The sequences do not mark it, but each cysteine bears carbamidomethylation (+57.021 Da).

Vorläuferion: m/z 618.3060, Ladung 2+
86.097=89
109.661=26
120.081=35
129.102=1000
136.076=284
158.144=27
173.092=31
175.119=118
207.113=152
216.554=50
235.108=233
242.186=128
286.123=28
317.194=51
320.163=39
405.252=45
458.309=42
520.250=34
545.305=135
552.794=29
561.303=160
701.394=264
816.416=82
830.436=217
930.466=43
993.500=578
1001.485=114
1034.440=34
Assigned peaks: 175.119 -> y1 +R, 317.194 -> y3 +AA, 545.305 -> y5 +ID, 701.394 -> y7 +GV, 816.416 -> y8 +D, 930.466 -> y9 +N, 235.108 -> b2 +YA, 207.113 -> a2, 86.097 -> imm. L/I, 136.076 -> imm. Y
Candidates:
* YAANDGVIDAAR (99%)
Monoisotopic mass: 1234.5942 Da; Intensity explained: 36%; Order not shown by the fragments: Y1-A2, G6-V7, I8-D9

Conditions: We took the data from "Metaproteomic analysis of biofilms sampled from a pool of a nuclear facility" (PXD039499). The sample: organism: biofilm bacterial community (Sphingomonas, Caulobacter, Acidovorax); material: biofilm scraped from pool wall; setting: storage pool for radioactive materials in a nuclear facility. Digested with trypsin. Acquired on Q Exactive HF.